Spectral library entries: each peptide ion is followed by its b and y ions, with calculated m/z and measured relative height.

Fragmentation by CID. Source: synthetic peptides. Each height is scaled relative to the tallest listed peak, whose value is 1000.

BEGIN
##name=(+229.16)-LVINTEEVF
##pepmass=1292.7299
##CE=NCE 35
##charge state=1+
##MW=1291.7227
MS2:
#1 442.32; 90 [b2]
#2 555.41; 110 [b3]
#3 669.45; 110 [b4]
#4 770.50; 90 [b5]
#5 899.54; 240 [b6]
#6 1028.58; 780 [b7]
#7 1127.65; 1000 [b8]
END

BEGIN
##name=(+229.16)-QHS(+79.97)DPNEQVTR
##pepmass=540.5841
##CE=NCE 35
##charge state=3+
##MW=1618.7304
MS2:
#1 175.12; 120 [y1]
#2 188.12; 20 [y3(2+)]
#3 248.15; 160 [b2(2+)]
#4 252.15; 10 [y4(2+)]
#5 276.17; 100 [y2]
#6 331.65; 140 [b3(2+)]
#7 358.23; 90 [b1]
#8 373.69; 30 [y6(2+)]
#9 375.24; 160 [y3]
#10 389.16; 940 [b4(2+)]
#11 422.22; 1000 [y7(2+)]
#12 437.69; 70 [b5(2+)]
#13 479.73; 100 [y8(2+)]
#14 494.71; 210 [b6(2+)]
#15 495.29; 460 [b2]
#16 503.29; 390 [y4]
#17 559.23; 210 [b7(2+)]
#18 563.23; 20 [y9(2+)]
#19 623.26; 140 [b8(2+)]
#20 631.76; 70 [y10(2+)]
#21 632.34; 250 [y5]
#22 662.29; 20 [b3]
#23 672.79; 90 [b9(2+)]
#24 723.32; 50 [b10(2+)]
#25 746.38; 110 [y6]
#26 777.31; 430 [b4]
#27 843.43; 900 [y7]
#28 874.37; 10 [b5]
#29 958.46; 50 [y8]
END

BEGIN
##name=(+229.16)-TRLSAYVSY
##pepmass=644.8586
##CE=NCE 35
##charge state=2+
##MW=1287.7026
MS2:
#1 182.08; 20 [y1]
#2 269.11; 200 [y2]
#3 344.22; 30 [b4(2+)]
#4 368.18; 10 [y3]
#5 379.74; 40 [b5(2+)]
#6 461.27; 470 [b6(2+)]
#7 487.32; 30 [b2]
#8 510.81; 840 [b7(2+)]
#9 531.24; 20 [y4]
#10 554.32; 1000 [b8(2+)]
#11 600.40; 30 [b3]
#12 687.44; 20 [b4]
#13 758.47; 60 [b5]
#14 921.54; 290 [b6]
#15 958.50; 20 [y8]
#16 1020.60; 400 [b7]
#17 1107.64; 80 [b8]
END

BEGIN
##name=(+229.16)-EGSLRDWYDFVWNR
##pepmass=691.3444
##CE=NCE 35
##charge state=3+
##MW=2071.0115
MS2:
#1 359.21; 20 [b1]
#2 386.73; 50 [b5(2+)]
#3 416.23; 10 [b2]
#4 444.24; 230 [b6(2+)]
#5 475.24; 60 [y3]
#6 503.27; 40 [b3]
#7 537.28; 30 [b7(2+)]
#8 574.31; 50 [y4]
#9 616.35; 50 [b4]
#10 618.81; 50 [b8(2+)]
#11 650.79; 10 [y9(2+)]
#12 676.33; 1000 [b9(2+)]
#13 721.38; 510 [y5]
#14 749.86; 180 [b10(2+)]
#15 785.38; 70 [y11(2+)]
#16 799.40; 250 [b11(2+)]
#17 836.40; 100 [y6]
#18 857.41; 110 [y13(2+)]
#19 887.48; 20 [b6]
#20 892.44; 70 [b12(2+)]
#21 949.46; 200 [b13(2+)]
#22 999.47; 60 [y7]
#23 1185.55; 70 [y8]
#24 1300.57; 30 [y9]
END

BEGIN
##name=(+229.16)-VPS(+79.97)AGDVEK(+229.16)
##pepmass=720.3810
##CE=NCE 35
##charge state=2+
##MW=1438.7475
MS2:
#1 329.24; 1000 [b1]
#2 376.28; 250 [y1]
#3 505.32; 100 [y2]
#4 507.74; 70 [y7(2+)]
#5 556.27; 70 [y8(2+)]
#6 593.29; 50 [b3]
#7 604.39; 510 [y3]
#8 664.33; 50 [b4]
#9 776.44; 180 [y5]
#10 836.38; 230 [b6]
#11 847.47; 350 [y6]
#12 935.44; 40 [b7]
#13 1014.47; 510 [y7]
#14 1064.49; 90 [b8]
#15 1111.52; 690 [y8]
END

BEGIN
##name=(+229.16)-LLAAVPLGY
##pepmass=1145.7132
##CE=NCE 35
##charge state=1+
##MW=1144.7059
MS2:
#1 343.25; 50 [b1]
#2 449.24; 30 [y4]
#3 456.34; 230 [b2]
#4 527.38; 470 [b3]
#5 598.41; 830 [b4]
#6 697.48; 1000 [b5]
#7 794.53; 20 [b6]
#8 803.47; 20 [y8]
#9 907.62; 180 [b7]
#10 964.64; 130 [b8]
END

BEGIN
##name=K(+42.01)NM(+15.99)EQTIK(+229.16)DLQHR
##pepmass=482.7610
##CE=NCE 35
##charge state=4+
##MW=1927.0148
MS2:
#1 175.12; 80 [y1]
#2 185.11; 10 [y4(3+)]
#3 277.16; 100 [y4(2+)]
#4 281.12; 30 [b4(2+)]
#5 285.16; 40 [b2]
#6 312.18; 70 [y2]
#7 334.68; 50 [y5(2+)]
#8 342.54; 40 [y6(3+)]
#9 380.23; 70 [y7(3+)]
#10 395.67; 160 [b6(2+)]
#11 413.92; 110 [y8(3+)]
#12 420.90; 40 [b8(3+)]
#13 432.19; 50 [b3]
#14 440.24; 210 [y3]
#15 452.22; 90 [b7(2+)]
#16 456.60; 140 [y9(3+)]
#17 459.24; 60 [b9(3+)]
#18 496.94; 20 [b10(3+)]
#19 499.62; 20 [y10(3+)]
#20 513.31; 710 [y6(2+)]
#21 539.62; 30 [b11(3+)]
#22 548.63; 110 [y11(3+)]
#23 553.32; 140 [y4]
#24 561.23; 130 [b4]
#25 569.85; 190 [y7(2+)]
#26 585.31; 110 [b12(3+)]
#27 586.64; 140 [y12(3+)]
#28 620.37; 1000 [y8(2+)]
#29 630.84; 60 [b8(2+)]
#30 668.35; 110 [y5]
#31 684.40; 30 [y9(2+)]
#32 688.36; 190 [b9(2+)]
#33 689.29; 80 [b5]
#34 748.92; 20 [y10(2+)]
#35 790.34; 70 [b6]
#36 808.93; 20 [b11(2+)]
END

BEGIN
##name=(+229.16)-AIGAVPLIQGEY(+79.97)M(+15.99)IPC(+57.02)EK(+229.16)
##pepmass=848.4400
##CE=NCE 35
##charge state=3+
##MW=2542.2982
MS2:
#1 301.21; 10 [b1]
#2 376.28; 140 [y1]
#3 381.70; 160 [y4(2+)]
#4 414.29; 30 [b2]
#5 438.25; 10 [y5(2+)]
#6 471.31; 20 [b3]
#7 505.32; 40 [y2]
#8 511.76; 20 [y6(2+)]
#9 542.35; 60 [b4]
#10 633.28; 40 [y7(2+)]
#11 641.42; 560 [b5]
#12 665.35; 60 [y3]
#13 697.80; 20 [y8(2+)]
#14 726.31; 250 [y9(2+)]
#15 738.47; 30 [b6]
#16 762.40; 1000 [y4]
#17 790.34; 210 [y10(2+)]
#18 851.56; 30 [b7]
#19 875.49; 60 [y5]
#20 951.95; 180 [y13(2+)]
#21 964.64; 210 [b8]
#22 1001.49; 20 [y14(2+)]
#23 1022.52; 40 [y6]
#24 1037.00; 20 [y15(2+)]
#25 1092.70; 230 [b9]
#26 1149.72; 50 [b10]
#27 1265.55; 30 [y7]
#28 1278.76; 40 [b11]
#29 1451.61; 30 [y9]
#30 1521.79; 20 [b12]
#31 1781.91; 60 [b14]
END

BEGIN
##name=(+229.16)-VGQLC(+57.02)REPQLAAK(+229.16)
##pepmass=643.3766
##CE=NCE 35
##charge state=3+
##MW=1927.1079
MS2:
#1 188.64; 10 [y1(2+)]
#2 329.24; 130 [b1]
#3 376.28; 220 [y1]
#4 380.25; 10 [y5(2+)]
#5 386.26; 60 [b2]
#6 428.78; 90 [y6(2+)]
#7 447.31; 340 [y2]
#8 472.27; 360 [b6(2+)]
#9 514.32; 190 [b3]
#10 518.35; 480 [y3]
#11 536.79; 450 [b7(2+)]
#12 571.35; 70 [y8(2+)]
#13 585.32; 70 [b8(2+)]
#14 627.40; 270 [b4]
#15 631.43; 310 [y4]
#16 649.35; 210 [b9(2+)]
#17 651.36; 70 [y9(2+)]
#18 705.89; 260 [b10(2+)]
#19 707.91; 150 [y10(2+)]
#20 741.41; 280 [b11(2+)]
#21 759.49; 70 [y5]
#22 771.93; 70 [y11(2+)]
#23 776.93; 200 [b12(2+)]
#24 787.43; 110 [b5]
#25 800.45; 1000 [y12(2+)]
#26 856.55; 570 [y6]
#27 943.53; 70 [b6]
#28 985.59; 90 [y7]
#29 1072.58; 40 [b7]
#30 1297.69; 10 [b9]
#31 1410.77; 20 [b10]
#32 1481.81; 10 [b11]
#33 1552.85; 20 [b12]
END

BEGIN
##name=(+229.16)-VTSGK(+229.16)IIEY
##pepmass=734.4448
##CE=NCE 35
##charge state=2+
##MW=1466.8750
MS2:
#1 329.24; 100 [b1]
#2 430.29; 40 [b2]
#3 466.30; 220 [b5(2+)]
#4 517.32; 30 [b3]
#5 522.84; 420 [b6(2+)]
#6 574.34; 10 [b4]
#7 579.39; 570 [b7(2+)]
#8 643.91; 1000 [b8(2+)]
#9 894.55; 20 [y5]
#10 931.60; 20 [b5]
#11 951.57; 50 [y6]
#12 1038.60; 70 [y7]
#13 1044.68; 20 [b6]
#14 1139.65; 240 [y8]
#15 1157.77; 10 [b7]
END

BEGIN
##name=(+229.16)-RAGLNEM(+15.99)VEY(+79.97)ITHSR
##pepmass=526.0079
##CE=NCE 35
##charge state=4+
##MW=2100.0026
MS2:
#1 175.12; 90 [y1]
#2 193.64; 10 [b1(2+)]
#3 200.11; 50 [y3(2+)]
#4 229.16; 20 [b2(2+)]
#5 250.63; 90 [y4(2+)]
#6 257.67; 20 [b3(2+)]
#7 262.15; 120 [y2]
#8 286.13; 20 [y6(3+)]
#9 307.17; 50 [y5(2+)]
#10 314.21; 20 [b4(2+)]
#11 329.14; 50 [y7(3+)]
#12 362.17; 30 [y8(3+)]
#13 371.23; 140 [b5(2+)]
#14 386.27; 40 [b1]
#15 399.21; 240 [y3]
#16 411.18; 60 [y9(3+)]
#17 428.69; 260 [y6(2+)]
#18 435.75; 160 [b6(2+)]
#19 454.19; 100 [y10(3+)]
#20 457.31; 60 [b2]
#21 492.21; 60 [y11(3+)]
#22 493.21; 270 [y7(2+)]
#23 500.26; 1000 [y4]
#24 509.27; 560 [b7(2+)]
#25 514.33; 220 [b3]
#26 542.74; 60 [y8(2+)]
#27 558.81; 320 [b8(2+)]
#28 572.59; 40 [y14(3+)]
#29 613.34; 200 [y5]
#30 616.26; 60 [y9(2+)]
#31 623.33; 750 [b9(2+)]
#32 627.41; 40 [b4]
#33 642.97; 70 [b14(3+)]
#34 680.78; 30 [y10(2+)]
#35 737.81; 20 [y11(2+)]
#36 741.46; 20 [b5]
#37 744.84; 460 [b10(2+)]
#38 794.35; 30 [y12(2+)]
#39 801.38; 100 [b11(2+)]
#40 822.86; 20 [y13(2+)]
#41 851.91; 20 [b12(2+)]
#42 856.37; 150 [y6]
#43 858.38; 20 [y14(2+)]
#44 870.50; 10 [b6]
#45 985.41; 20 [y7]
#46 1017.53; 10 [b7]
END

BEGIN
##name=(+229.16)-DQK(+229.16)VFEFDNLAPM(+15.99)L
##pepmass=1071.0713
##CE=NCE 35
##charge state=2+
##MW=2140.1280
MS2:
#1 345.20; 100 [b1]
#2 376.19; 150 [y3]
#3 447.23; 140 [y4]
#4 473.26; 10 [b2]
#5 560.31; 20 [y5]
#6 674.35; 10 [y6]
#7 676.88; 30 [b7(2+)]
#8 734.40; 360 [b8(2+)]
#9 789.38; 10 [y7]
#10 791.42; 400 [b9(2+)]
#11 830.51; 60 [b3]
#12 834.95; 20 [y12(2+)]
#13 847.96; 880 [b10(2+)]
#14 883.48; 1000 [b11(2+)]
#15 898.98; 30 [y13(2+)]
#16 929.58; 100 [b4]
#17 932.01; 80 [b12(2+)]
#18 936.45; 30 [y8]
#19 1005.52; 150 [b13(2+)]
#20 1076.65; 20 [b5]
#21 1205.69; 80 [b6]
#22 1212.56; 10 [y10]
#23 1311.63; 20 [y11]
#24 1352.76; 60 [b7]
#25 1467.79; 190 [b8]
#26 1581.83; 50 [b9]
#27 1694.92; 360 [b10]
#28 1765.95; 330 [b11]
#29 1796.95; 60 [y13]
END